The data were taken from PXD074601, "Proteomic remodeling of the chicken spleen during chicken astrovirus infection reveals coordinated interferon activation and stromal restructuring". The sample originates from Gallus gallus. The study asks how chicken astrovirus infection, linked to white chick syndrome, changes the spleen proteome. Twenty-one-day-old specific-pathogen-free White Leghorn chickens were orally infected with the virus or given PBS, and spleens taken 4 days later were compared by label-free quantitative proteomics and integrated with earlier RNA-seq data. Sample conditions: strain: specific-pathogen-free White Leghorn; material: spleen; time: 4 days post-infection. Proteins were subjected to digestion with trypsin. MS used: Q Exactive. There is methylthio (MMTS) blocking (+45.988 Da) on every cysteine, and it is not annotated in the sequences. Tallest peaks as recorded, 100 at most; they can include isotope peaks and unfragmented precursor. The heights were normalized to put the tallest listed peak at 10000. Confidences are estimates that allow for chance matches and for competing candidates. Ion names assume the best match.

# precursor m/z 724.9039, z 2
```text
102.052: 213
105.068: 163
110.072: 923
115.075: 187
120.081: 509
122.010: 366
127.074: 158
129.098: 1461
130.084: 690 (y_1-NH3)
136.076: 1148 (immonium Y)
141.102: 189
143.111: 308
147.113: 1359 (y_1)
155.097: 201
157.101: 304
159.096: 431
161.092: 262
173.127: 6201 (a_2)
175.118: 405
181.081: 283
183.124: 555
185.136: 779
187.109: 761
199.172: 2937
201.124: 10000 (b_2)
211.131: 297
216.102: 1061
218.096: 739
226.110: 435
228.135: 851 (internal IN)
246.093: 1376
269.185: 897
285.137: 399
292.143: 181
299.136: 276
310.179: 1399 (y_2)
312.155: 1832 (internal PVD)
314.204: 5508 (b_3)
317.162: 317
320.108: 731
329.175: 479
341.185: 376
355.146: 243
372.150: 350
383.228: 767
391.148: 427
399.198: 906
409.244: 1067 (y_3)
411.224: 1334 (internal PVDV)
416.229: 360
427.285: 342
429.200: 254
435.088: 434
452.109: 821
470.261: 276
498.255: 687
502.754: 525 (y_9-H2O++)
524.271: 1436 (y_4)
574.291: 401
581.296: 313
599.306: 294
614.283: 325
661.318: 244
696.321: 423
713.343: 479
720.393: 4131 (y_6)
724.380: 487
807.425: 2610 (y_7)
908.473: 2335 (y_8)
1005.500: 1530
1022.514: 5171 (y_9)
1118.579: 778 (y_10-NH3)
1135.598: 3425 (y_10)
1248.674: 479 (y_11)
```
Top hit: SLIINTSPVDVYK 99%
Modified residues: none
Calculated monoisotopic mass: 1447.7922 Da
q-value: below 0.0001
Protein match: IQ motif containing GTPase activating protein 2 (IQGAP2, A0A8V0Y7K9)
Observed mass: 1447.793 Da